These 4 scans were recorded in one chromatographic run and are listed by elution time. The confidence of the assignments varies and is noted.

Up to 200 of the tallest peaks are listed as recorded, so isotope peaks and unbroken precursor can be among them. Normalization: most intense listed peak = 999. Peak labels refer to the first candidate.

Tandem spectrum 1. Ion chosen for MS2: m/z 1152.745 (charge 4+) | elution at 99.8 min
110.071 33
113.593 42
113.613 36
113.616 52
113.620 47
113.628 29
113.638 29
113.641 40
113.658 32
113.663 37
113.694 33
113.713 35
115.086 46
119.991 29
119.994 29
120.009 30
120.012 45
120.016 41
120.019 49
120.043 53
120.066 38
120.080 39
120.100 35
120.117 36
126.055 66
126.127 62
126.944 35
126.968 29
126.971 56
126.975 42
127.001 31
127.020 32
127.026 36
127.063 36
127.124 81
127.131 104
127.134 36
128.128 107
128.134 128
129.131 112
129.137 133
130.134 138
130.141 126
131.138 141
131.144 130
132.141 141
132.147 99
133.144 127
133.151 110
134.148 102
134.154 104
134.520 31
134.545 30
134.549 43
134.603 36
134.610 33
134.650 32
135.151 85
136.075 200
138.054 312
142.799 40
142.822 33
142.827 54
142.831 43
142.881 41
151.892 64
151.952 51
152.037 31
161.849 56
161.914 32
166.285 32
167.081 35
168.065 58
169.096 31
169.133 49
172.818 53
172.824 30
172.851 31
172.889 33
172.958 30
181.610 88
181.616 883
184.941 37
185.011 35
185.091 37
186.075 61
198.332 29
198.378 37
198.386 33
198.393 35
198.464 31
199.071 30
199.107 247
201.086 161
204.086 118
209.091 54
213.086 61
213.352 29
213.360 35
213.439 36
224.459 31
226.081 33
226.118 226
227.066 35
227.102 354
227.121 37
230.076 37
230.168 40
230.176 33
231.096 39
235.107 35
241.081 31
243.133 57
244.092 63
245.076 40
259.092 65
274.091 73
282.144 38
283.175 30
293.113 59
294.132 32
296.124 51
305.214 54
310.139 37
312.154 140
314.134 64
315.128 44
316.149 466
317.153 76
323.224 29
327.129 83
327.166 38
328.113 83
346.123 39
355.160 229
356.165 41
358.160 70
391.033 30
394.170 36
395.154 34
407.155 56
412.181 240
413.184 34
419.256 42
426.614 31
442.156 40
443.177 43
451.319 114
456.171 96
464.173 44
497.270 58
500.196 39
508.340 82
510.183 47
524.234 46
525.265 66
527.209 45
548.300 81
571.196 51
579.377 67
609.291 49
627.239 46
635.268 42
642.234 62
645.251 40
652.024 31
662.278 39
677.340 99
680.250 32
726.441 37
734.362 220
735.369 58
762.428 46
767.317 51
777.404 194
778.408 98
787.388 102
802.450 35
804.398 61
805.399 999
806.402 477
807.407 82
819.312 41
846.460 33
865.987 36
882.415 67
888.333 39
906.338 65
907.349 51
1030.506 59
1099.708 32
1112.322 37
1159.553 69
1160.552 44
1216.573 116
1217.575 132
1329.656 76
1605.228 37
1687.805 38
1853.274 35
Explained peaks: b5 805.399 | b5+i 806.402 | y3 316.149 | PQEG internal 412.181 | PQE internal 355.160 | GAP internal 226.118 | b4 734.362 | Imm-Y 136.075 | a5 777.404 | y2-H2O 201.086 | reporter 132.141 | reporter 131.138 | PVD internal 312.154 | reporter 130.134 | reporter 129.137 | b9+i 1217.575 | reporter 131.144 | reporter 128.134 | reporter 133.144 | reporter 130.141 | b9 1216.573 | reporter 129.131 | reporter 133.151 | reporter 128.128 | reporter 134.154 | reporter 127.131 | b5-H2O 787.388 | reporter 134.148 | b3 677.340 | reporter 132.147 | a5+i 778.408 | PDNE internal 456.171 | reporter 135.151 | PDN internal 327.129 | DPD internal 328.113 | b5+2i 807.407 | b2 548.300 | reporter 127.124 | y3+i 317.153 | b10 1329.656 | LED internal 358.160 | b8 1159.553 | PQEGI internal 525.265 | PSE internal 314.134 | reporter 126.127 | b7 1030.506 | b4+i 735.369 | YQD internal 407.155 | cleaved tag 305.214 | PSE-H2O internal 296.124 | PVDPD internal 524.234 | PDNEA internal 527.209 | GYQD internal 464.173 | QEG internal 315.128 | b8+i 1160.552 | PSEE internal 443.177 | b1 419.256 | PQE internal+i 356.165 | DPDN internal 442.156 | SEE internal 346.123 | PSEEG internal 500.196 | GAP internal+i 227.121 | reporter 127.134 | PQEG internal+i 413.184
Best hit: [TMTpro]-NEEGAPQEGILEDMPVDPDNEAYEM[Oxidation]PSEEGYQDYEPEA as its M+1 isotope
Conf.: toss-up, 45%
Also possible: [TMTpro]-NEEGAPQEGILEDM[Oxidation]PVDPDNEAYEMPSEEGYQDYEPEA as its M+1 isotope, toss-up, 40%
Protein: Alpha-synuclein (SNCA, P37840)

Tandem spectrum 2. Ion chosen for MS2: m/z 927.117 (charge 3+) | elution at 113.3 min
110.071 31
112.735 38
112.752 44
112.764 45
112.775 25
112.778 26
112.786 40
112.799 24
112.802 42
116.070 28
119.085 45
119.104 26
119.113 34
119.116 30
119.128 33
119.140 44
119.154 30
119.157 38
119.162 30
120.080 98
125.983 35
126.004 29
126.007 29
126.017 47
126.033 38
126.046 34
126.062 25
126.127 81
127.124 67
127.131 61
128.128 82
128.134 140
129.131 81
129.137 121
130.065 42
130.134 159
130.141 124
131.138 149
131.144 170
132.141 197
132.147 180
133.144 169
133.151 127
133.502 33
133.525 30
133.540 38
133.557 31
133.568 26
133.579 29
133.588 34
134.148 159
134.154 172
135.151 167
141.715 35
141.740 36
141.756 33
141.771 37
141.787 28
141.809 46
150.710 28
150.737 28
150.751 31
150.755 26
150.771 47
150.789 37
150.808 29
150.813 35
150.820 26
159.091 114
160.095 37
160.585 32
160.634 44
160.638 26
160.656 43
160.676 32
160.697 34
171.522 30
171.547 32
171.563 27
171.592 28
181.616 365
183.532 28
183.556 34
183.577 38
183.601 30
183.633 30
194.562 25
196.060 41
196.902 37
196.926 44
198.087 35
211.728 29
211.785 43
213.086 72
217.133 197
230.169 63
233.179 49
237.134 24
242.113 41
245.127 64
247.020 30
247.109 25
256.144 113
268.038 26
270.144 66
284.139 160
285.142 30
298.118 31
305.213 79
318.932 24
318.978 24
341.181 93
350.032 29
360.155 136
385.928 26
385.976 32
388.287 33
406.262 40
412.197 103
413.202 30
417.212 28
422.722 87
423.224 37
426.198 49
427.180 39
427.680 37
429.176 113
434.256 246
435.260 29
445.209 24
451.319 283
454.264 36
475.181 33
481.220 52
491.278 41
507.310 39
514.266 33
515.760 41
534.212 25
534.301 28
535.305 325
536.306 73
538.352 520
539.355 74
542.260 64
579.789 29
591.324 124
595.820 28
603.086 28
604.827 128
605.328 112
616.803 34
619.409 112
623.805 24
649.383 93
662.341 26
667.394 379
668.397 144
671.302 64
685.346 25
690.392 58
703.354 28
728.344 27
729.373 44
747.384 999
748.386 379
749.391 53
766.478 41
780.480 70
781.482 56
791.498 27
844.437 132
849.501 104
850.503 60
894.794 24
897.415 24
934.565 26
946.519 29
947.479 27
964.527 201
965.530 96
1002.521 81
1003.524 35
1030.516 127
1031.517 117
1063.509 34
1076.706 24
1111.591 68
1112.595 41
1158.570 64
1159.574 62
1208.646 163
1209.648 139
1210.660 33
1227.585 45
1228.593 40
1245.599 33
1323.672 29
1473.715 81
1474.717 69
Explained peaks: b4 747.384 | y2 538.352 | b4+i 748.386 | y3 667.394 | b2 535.305 | y1 451.319 | b1 434.256 | y6-H3PO4 964.527 | PF-CO internal 217.133 | reporter 132.141 | reporter 132.147 | reporter 134.154 | reporter 131.144 | reporter 133.144 | reporter 135.151 | y8-H3PO4 1208.646 | PW internal 284.139 | reporter 134.148 | reporter 130.134 | reporter 131.138 | y3+i 668.397 | reporter 128.134 | y8-H3PO4+i 1209.648 | DPF internal 360.155 | b5 844.437 | y8-H3PO4^2 604.827 | b6 1030.516 | reporter 133.151 | reporter 130.141 | reporter 129.137 | b6+i 1031.517 | Imm-W 159.091 | PW-CO internal 256.144 | y8-H3PO4^2+i 605.328 | y5-H3PO4 849.501 | PWQ internal 412.197 | Imm-F 120.080 | y6-H3PO4+i 965.530 | y3-H2O 649.383 | reporter 128.128 | b10 1473.715 | a6 1002.521 | reporter 126.127 | reporter 129.131 | cleaved tag 305.213 | y2+i 539.355 | b2+i 536.306 | PD internal 213.086 | y4 780.480 | b10+i 1474.717 | y7-H3PO4 1111.591 | reporter 127.124 | PF internal 245.127 | b7 1158.570 | b7+i 1159.574 | reporter 127.131 | y5-H3PO4+i 850.503 | y4+i 781.482 | b4+2i 749.391 | b8-H2O 1227.585 | b4-H2O 729.373 | y7-H3PO4+i 1112.595 | a1 406.262 | b8-H2O+i 1228.593 | a2 507.310 | Imm-W+i 160.095 | a6+i 1003.524 | DPFD internal 475.181 | b8 1245.599 | y8-H3PO4+2i 1210.660 | PW internal+i 285.142 | SLDP internal 413.202 | y9-H3PO4 1323.672 | b1+i 435.260 | y5 947.479 | y9-H3PO4^2 662.341
Best hit: [TMTpro]-ETPDPWQSLDPFDS[Phospho]LESK[TMTpro]
Conf.: near certain, 99%
Also possible: none in contention
Modifications: a TMTpro tag on the N-terminus, phosphorylation on S14 and a TMTpro tag on K18
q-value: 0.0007
Protein: Condensin-2 complex subunit H2 (NCAPH2, Q6IBW4)

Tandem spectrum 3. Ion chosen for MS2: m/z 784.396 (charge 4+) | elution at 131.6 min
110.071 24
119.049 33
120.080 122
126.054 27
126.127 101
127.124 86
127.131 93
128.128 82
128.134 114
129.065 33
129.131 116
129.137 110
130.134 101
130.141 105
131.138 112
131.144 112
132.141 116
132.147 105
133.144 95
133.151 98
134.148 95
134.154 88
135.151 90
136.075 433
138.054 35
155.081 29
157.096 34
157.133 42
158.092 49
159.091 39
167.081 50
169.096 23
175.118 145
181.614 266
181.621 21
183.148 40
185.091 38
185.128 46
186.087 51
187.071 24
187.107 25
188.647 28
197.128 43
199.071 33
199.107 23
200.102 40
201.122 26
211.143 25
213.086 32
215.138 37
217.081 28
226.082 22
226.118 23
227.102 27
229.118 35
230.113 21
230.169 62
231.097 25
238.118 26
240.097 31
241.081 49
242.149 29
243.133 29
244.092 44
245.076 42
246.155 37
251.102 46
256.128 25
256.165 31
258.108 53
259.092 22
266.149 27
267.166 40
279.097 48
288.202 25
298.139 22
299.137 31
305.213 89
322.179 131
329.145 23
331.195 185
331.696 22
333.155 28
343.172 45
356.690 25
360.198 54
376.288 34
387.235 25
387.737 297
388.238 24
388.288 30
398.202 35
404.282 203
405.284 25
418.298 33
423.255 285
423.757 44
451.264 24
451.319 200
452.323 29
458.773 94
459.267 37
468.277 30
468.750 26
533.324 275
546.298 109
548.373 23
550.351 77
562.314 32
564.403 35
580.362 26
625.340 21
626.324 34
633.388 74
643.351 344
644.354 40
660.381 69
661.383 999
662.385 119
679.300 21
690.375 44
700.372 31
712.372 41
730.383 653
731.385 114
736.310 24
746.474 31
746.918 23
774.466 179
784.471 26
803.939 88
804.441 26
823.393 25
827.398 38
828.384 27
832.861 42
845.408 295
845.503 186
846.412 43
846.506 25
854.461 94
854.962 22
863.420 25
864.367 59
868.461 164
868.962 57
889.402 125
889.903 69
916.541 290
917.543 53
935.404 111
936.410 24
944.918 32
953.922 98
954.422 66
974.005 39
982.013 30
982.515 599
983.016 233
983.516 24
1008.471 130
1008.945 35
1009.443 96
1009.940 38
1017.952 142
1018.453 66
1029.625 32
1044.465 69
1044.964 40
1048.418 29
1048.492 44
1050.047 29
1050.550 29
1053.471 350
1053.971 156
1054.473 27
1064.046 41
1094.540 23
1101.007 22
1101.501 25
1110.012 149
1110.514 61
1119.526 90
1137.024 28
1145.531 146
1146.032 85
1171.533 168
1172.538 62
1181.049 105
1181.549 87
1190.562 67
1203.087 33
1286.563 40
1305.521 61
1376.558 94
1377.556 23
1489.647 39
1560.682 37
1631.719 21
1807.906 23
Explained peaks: -
Best hit: unidentified

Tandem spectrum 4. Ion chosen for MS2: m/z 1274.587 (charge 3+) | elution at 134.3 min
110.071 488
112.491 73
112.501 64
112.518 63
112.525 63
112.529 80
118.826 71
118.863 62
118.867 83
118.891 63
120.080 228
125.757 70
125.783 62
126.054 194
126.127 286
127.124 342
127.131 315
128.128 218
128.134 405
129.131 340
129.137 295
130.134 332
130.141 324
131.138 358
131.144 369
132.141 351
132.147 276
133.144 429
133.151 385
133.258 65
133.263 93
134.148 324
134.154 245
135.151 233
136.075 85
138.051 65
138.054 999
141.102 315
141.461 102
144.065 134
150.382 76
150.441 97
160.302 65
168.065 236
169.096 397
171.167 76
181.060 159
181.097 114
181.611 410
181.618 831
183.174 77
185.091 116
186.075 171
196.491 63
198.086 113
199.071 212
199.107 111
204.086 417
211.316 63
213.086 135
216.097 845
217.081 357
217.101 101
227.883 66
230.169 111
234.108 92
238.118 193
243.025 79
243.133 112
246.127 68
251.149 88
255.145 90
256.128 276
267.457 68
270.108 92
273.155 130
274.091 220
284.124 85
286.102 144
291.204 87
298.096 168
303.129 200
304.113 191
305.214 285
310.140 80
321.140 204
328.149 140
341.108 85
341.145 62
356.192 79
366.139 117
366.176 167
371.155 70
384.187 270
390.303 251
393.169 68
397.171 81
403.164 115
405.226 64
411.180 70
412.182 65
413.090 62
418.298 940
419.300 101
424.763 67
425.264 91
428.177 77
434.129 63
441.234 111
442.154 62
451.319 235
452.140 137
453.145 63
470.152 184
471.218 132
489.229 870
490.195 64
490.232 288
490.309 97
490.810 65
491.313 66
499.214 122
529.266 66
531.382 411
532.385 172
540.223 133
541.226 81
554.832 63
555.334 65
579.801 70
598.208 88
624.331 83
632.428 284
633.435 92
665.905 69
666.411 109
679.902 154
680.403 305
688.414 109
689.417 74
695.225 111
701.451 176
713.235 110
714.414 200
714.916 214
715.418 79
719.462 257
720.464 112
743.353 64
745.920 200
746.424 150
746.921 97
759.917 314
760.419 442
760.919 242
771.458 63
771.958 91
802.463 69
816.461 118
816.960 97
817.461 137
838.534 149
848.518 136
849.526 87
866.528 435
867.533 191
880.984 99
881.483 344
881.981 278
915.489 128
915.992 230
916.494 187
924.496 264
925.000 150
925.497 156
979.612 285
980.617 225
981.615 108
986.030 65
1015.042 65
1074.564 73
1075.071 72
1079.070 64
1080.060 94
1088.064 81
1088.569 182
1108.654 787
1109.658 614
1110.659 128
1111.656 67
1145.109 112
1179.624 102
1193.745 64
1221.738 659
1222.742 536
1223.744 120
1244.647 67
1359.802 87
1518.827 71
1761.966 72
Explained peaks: b1 418.298 | y5 489.229 | y2-H2O 216.097 | b7 1108.654 | b8 1221.738 | b7+i 1109.658 | b8+i 1222.742 | Imm-H 110.071 | b10^2+i 760.419 | b5 866.528 | reporter 133.144 | b2 531.382 | reporter 128.134 | PA internal 169.096 | reporter 133.151 | reporter 131.144 | reporter 131.138 | y2-NH3 217.081 | reporter 132.141 | b12^2+i 881.483 | reporter 127.124 | reporter 129.131 | reporter 130.134 | reporter 134.148 | reporter 130.141 | reporter 127.131 | PA-CO internal 141.102 | b10^2 759.917 | b9^2+i 680.403 | reporter 129.137 | y5+i 490.232 | reporter 126.127 | cleaved tag 305.214 | b6 979.612 | b3 632.428 | b12^2+2i 881.981 | reporter 132.147 | PAS internal 256.128 | PASQ internal 384.187 | b13^2 924.496 | b4 719.462 | a1 390.303 | reporter 134.154 | b10^2+2i 760.919 | reporter 135.151 | b13-H2O^2+i 915.992 | Imm-F 120.080 | b6+i 980.617 | reporter 128.128 | y3 321.140 | y3-H2O 303.129 | PAS-H2O internal 238.118 | b5+i 867.533 | y3-NH3 304.113 | b13-H2O^2+2i 916.494 | b16^2+i 1088.569 | b4-H2O 701.451 | b2+i 532.385 | HC[Carbamidomethyl] internal 298.096 | b13^2+2i 925.497 | b9^2 679.902 | b13^2+i 925.000 | a5 838.534 | PTE internal 328.149 | b11^2+2i 817.461 | b5-H2O 848.518 | DP internal 213.086 | ELHC[Carbamidomethyl] internal 540.223 | y5-H2O 471.218 | b13-H2O^2 915.489 | b7+2i 1110.659 | b8+2i 1223.744 | b11^2 816.461 | SP internal 185.091 | C[Carbamidomethyl]LE internal 403.164 | PT-H2O internal 181.097 | LE internal 243.133 | b4+i 720.464 | PT internal 199.107 | PTEL internal 441.234 | b6+2i 981.615 | y2-H2O+i 217.101 | b1+i 419.300 | b12^2 880.984 | b11^2+i 816.960 | y2 234.108 | GDP internal 270.108 | b3+i 633.435 | LH internal 251.149 | b5-H2O+i 849.526 | DPA internal 284.124 | b16^2 1088.064 | ELHC[Carbamidomethyl] internal+i 541.226 | PTE-H2O internal 310.140 | b10 1518.827 | LHC[Carbamidomethyl] internal 411.180 | DPAS internal 371.155 | b7+3i 1111.656 | b16-H2O^2 1079.070 | a8 1193.745 | C[Carbamidomethyl]LES internal 490.195 | AGDP internal 341.145
Best hit: [TMTpro]-LITSFLELHC[Carbamidomethyl]LESPTELSQSSDS[Phospho]EAGDPASQS as its M+2 isotope
Conf.: long shot, 20%
Also possible: [TMTpro]-LITSFLELHC[Carbamidomethyl]LES[Phospho]PTELSQSSDSEAGDPASQS as its M+2 isotope, long shot, 20%; [TMTpro]-LITSFLELHC[Carbamidomethyl]LESPTELSQSS[Phospho]DSEAGDPASQS as its M+2 isotope, long shot, 20%; [TMTpro]-LITSFLELHC[Carbamidomethyl]LESPTELS[Phospho]QSSDSEAGDPASQS as its M+2 isotope, long shot, 15%

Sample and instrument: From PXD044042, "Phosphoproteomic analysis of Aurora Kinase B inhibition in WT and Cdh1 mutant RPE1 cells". Organism of origin: Homo sapiens. Sample conditions: strain: RPE1; material: cells; tmt mix: wild type and Cdh1 mutant, barasertib and untreated. The proteins were cleaved with trypsin. MS2 spectra: HCD, acquired on Orbitrap Eclipse.